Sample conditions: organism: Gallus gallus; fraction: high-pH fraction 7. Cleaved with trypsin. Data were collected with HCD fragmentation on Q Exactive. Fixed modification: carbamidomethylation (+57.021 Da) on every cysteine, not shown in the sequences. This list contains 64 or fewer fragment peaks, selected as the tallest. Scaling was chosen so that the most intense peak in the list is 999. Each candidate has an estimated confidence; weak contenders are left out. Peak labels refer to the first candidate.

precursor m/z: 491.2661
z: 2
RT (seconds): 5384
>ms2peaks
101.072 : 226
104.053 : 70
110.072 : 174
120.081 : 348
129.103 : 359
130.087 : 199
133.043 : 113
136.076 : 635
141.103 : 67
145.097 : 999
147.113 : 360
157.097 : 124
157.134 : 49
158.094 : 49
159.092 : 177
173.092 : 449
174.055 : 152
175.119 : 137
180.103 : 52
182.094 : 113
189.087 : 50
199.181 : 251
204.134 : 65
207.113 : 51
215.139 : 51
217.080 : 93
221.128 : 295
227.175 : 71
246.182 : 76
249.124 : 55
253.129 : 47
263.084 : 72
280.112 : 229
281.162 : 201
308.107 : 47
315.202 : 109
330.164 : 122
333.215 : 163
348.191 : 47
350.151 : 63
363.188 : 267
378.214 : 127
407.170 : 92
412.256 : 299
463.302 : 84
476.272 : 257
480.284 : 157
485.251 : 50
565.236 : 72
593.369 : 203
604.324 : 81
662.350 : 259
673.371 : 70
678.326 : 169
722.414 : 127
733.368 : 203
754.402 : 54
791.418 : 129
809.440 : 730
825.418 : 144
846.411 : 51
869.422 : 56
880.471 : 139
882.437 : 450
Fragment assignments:
| m/z | ion |
|---|---|
| 147.113 | y1 +K |
| 246.182 | y2 +V |
| 333.215 | y3 +S |
| 480.284 | y4 +F |
| 593.369 | y5 +L |
| 722.414 | y6 +E |
| 809.440 | y7 +S |
| 880.471 | y8 +A |
| 173.092 | b2 +TA |
| 129.103 | y1-18 |
| 130.087 | y1-17 |
| 315.202 | y3-18 |
| 145.097 | a2 |
| 348.191 | internal-LFS |
| 120.081 | immonium F |
First choice: TASELFSVK
P(correct): 0.99
Runners-up: none
Mods: none
Molecular formula: C44H72N10O15
Calculated mass: 980.5179 Da
Mass error: -0.2 ppm
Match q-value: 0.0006
Measured neutral mass: 980.518 Da